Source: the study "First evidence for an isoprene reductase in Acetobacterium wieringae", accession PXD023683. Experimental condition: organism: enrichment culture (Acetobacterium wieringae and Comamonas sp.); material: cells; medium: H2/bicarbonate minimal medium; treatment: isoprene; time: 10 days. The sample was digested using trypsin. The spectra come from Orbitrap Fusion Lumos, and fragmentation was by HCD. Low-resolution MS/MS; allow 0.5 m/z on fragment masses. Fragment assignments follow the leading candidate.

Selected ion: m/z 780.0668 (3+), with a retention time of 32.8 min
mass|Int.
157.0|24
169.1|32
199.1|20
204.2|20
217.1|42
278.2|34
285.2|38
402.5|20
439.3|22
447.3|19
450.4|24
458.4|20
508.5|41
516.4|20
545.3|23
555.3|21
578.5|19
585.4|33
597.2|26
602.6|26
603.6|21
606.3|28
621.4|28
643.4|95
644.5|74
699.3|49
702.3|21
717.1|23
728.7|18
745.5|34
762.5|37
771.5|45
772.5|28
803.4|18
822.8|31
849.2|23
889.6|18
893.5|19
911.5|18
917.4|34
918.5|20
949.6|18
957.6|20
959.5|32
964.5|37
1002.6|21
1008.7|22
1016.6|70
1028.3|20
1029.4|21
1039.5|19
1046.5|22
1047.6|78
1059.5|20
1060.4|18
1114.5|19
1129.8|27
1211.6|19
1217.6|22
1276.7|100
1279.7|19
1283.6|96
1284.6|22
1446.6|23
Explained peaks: 204.2: y2, 217.1: a2, 447.3: y9++, 606.3: b5-H2O, 643.4: y7, 822.8: y16++, 893.5: y9, 1002.6: b19-H2O++, 1008.7: y10, 1047.6: y20++, 1059.5: b9, 1217.6: b11, 1279.7: y13
Hits:
1. IMSEYAHNITGIDIHPGATIGK: highly likely, 85%
Modified residues: none | Molecular formula: C103H164N28O32S | Monoisotopic mass: 2337.1787 Da | Precursor error: -0.1 ppm | Matched intensity: 22% | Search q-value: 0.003 | Observed mass: 2337.179 Da | Stretches of unproven order: I1-M2, S3-A6, H7-I9, T10-G11, I14-H15, P16-I20, G21-K22